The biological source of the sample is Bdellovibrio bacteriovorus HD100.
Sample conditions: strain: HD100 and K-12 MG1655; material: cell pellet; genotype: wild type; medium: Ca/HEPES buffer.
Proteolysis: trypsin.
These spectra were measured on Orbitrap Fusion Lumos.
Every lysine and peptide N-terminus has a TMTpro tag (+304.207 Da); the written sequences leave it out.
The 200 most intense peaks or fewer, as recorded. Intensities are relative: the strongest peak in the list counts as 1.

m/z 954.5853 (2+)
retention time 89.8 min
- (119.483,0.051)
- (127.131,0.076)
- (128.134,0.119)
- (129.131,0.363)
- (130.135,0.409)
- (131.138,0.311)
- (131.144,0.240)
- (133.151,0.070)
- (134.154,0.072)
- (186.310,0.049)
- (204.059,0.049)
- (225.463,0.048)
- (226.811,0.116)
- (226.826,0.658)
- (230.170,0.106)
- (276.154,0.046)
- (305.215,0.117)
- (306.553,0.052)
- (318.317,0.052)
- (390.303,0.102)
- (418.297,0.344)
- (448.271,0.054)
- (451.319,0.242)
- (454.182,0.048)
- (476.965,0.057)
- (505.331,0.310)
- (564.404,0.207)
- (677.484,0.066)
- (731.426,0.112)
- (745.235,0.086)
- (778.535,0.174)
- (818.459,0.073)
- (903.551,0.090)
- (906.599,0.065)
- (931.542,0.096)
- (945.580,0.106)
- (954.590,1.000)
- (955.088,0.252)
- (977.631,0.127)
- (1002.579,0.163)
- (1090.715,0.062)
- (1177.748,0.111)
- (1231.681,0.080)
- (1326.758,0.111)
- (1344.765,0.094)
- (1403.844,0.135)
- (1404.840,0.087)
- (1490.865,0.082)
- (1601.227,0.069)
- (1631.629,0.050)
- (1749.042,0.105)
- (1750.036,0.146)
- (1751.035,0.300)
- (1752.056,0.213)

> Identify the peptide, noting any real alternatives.
ISPESLAQTLLK (0.99)

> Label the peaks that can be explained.
reporter at 127.131, reporter at 128.134, reporter at 129.131, reporter at 130.135, reporter at 131.138, reporter at 131.144, reporter at 133.151, reporter at 134.154, intact tag at 305.215, a_1 at 390.303, b_1 at 418.297, y_1 at 451.319, b_2 at 505.331, y_2 at 564.404, y_3 at 677.484, b_4 at 731.426, y_4 at 778.535, b_5 at 818.459, a_6 at 903.551, y_5 at 906.599, b_6 at 931.542, parent-H2O²⁺ at 945.580, parent²⁺ at 954.590, parent²⁺ M+1 at 955.088, y_6 at 977.631, b_7 at 1002.579, y_7 at 1090.715, y_8 at 1177.748, b_9 at 1231.681, b_10-H2O at 1326.758, b_10 at 1344.765, y_10 at 1403.844, y_10 M+1 at 1404.840, y_11 at 1490.865

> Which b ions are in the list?
b1, b2, b4, b5, b6, b7, b9 and b10.

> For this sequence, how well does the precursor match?
We calculate m/z 954.5867, so the error is -1.5 ppm.

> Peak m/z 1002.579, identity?
At m/z 1002.579: b_7, corresponding to the first 7 residues (ISPESLA), charge 1+.

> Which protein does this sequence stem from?
N-acetyltransferase domain-containing protein (Bd1664, Q6MMG7), residues 41 to 52.